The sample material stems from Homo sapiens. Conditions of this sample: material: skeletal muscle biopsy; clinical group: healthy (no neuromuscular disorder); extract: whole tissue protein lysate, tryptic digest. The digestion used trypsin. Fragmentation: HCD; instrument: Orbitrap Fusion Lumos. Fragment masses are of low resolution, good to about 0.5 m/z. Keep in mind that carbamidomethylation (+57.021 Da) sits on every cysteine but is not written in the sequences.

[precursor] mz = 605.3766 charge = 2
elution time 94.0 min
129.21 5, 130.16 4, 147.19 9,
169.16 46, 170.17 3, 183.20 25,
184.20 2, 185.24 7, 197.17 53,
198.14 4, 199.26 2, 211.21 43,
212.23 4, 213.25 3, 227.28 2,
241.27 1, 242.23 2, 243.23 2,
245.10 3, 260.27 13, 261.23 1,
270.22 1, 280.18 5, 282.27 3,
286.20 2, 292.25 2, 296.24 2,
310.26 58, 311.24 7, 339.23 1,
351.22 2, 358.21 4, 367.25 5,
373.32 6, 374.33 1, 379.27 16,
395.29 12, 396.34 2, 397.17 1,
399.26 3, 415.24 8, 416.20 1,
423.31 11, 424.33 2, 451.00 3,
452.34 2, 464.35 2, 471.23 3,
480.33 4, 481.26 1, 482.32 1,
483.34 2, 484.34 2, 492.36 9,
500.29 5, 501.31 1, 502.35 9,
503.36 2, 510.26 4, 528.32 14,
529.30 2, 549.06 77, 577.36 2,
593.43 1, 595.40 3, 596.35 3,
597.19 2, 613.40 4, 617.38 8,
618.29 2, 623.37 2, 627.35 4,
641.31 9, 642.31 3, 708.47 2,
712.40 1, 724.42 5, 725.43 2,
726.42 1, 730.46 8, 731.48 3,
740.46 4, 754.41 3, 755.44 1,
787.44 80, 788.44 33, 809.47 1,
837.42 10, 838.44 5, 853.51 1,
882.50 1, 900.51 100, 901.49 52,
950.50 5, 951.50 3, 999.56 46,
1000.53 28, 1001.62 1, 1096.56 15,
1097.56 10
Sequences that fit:
  LPVIGLDEILK - 99%
Elemental formula: C57H100N12O16 | Calculated mass: 1208.7380 Da | Error: +0.5 ppm | Bond coverage: 10 of 10 | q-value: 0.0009 | Source protein: Sarcoplasmic/endoplasmic reticulum calcium ATPase 1 (ATP2A1, O14983) | Protein positions: 975-985 | Cleavage: one end was not made by the enzyme | Order not fixed by the main ion series: none
Explained peaks: 129.21 [y1-H2O]; 147.19 [y1]; 183.20 [a2]; 211.21 [b2]; 260.27 [y2]; 282.27 [a3]; 310.26 [b3]; 373.32 [y3]; 374.33 [y3+i]; 395.29 [a4]; 423.31 [b4]; 424.33 [b4+i]; 452.34 [a5]; 480.33 [b5]; 481.26 [b5+i]; 484.34 [y4-H2O]; 500.29 [y9^2]; 502.35 [y4]; 503.36 [y4+i]; 549.06 [y10^2]; 593.43 [b6]; 617.38 [y5]; 618.29 [y5+i]; 708.47 [b7]; 730.46 [y6]; 731.48 [y6+i]; 787.44 [y7]; 788.44 [y7+i]; 837.42 [b8]; 838.44 [b8+i]; 900.51 [y8]; 901.49 [y8+i]; 950.50 [b9]; 951.50 [b9+i]; 999.56 [y9]; 1000.53 [y9+i]; 1096.56 [y10]; 1097.56 [y10+i]